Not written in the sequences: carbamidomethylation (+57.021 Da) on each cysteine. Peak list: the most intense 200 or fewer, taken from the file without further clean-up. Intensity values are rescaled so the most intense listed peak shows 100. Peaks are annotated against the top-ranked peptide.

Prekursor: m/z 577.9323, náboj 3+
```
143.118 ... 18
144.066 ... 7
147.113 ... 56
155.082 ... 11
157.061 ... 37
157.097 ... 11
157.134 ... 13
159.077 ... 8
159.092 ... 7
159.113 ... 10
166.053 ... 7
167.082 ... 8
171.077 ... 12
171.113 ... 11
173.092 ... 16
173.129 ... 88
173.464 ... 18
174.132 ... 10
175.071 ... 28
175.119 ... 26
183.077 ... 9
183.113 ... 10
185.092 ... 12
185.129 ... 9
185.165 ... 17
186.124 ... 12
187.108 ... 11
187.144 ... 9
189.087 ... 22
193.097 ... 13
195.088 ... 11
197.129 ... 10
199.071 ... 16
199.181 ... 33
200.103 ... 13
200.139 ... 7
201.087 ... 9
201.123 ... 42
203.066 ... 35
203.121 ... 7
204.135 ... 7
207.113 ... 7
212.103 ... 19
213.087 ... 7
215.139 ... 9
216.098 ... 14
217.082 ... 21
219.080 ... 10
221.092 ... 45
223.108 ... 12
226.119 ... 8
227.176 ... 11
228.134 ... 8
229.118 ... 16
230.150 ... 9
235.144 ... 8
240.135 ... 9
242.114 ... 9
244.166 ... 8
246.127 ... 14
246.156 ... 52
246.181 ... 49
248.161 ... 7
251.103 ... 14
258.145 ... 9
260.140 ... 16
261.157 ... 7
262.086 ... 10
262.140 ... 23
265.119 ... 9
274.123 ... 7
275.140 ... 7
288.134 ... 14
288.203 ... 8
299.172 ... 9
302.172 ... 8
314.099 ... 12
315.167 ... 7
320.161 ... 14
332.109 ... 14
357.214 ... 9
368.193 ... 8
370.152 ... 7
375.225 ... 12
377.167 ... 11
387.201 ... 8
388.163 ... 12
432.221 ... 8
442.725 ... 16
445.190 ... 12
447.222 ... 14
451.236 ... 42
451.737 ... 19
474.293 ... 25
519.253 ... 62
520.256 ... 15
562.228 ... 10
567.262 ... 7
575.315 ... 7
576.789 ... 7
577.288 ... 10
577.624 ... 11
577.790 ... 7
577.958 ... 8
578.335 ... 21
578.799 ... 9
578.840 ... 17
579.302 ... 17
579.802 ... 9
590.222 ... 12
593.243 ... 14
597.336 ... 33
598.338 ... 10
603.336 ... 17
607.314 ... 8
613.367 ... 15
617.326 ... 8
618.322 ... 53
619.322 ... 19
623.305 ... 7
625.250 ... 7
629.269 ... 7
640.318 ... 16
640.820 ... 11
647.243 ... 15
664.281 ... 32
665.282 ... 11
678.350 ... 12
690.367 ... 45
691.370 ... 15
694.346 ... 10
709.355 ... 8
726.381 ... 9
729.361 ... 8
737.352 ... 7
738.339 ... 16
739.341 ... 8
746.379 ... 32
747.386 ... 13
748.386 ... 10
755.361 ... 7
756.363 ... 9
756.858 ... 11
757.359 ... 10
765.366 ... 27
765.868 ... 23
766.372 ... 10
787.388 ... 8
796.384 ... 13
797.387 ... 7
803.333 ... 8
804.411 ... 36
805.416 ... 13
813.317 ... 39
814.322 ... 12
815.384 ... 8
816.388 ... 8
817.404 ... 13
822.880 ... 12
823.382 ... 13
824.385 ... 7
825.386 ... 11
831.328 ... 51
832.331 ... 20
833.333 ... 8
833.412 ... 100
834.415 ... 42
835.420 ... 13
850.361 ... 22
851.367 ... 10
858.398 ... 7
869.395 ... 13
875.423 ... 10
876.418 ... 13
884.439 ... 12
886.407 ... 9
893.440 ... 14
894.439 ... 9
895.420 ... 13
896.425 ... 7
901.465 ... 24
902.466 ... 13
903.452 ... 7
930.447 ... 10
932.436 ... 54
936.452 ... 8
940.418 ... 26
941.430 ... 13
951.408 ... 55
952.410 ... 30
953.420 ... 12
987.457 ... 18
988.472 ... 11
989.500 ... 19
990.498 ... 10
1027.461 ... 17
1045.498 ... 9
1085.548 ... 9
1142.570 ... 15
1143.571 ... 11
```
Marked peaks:
y1+ +K: 147.113
y2+ +V: 246.181
y3+ +E: 375.225
y4+ +V: 474.293
y5+ +E: 603.336
y5++: 302.172
y6+ +S: 690.367
y7+ +N: 804.411
y8+ +P: 901.465
y8++: 451.236
y10+ +PS: 1085.548
y11+ +G: 1142.570
y12++ +H: 640.318
y14++ +SY: 765.366
y15++ +D: 822.880
b2+ +SD: 203.066
b5+ +SYH: 590.222
b6+ +G: 647.243
b8+ +PS: 831.328
y3-H2O+: 357.214
y7-NH3+: 787.388
y8-NH3+: 884.439
y8-NH3++: 442.725
y14-H2O++: 756.363
y14-NH3++: 756.858
b8-H2O+: 813.317
a2+: 175.071
a5+: 562.228
a8+: 803.333
internal-GPS: 242.114
internal-SYH-H2O: 370.152
internal-SYH: 388.163
y8++ isotope: 451.737
y12++ isotope: 640.820
y6+ isotope: 691.370
y14-NH3++ isotope: 757.359
y14++ isotope: 765.868
y14++ 2nd isotope: 766.372
y7+ isotope: 805.416
b8-H2O+ isotope: 814.322
y15++ isotope: 823.382
b8+ isotope: 832.331
b8+ 2nd isotope: 833.333
y8+ isotope: 902.466
y11+ isotope: 1143.571
Best hit: SDSYHGPSPNSEVEVK 99%
Molecular formula: C73H110N20O29; Calculated monoisotopic mass: 1730.7748 Da; Precursor error: +0.2 ppm; Intensity explained: 27%; Backbone bonds with an ion: 13 of 15; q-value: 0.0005; Specificity: one end was not made by the enzyme

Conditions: The sample: organism: mouse gut microbiome with Escherichia coli spike-in; material: feces peptides spiked with E. coli peptides; treatment: 13C-labeled E. coli peptide spike-in; dose: 2 atom% 13C. Proteins were digested with trypsin. Spectra were recorded on Orbitrap Fusion using HCD fragmentation.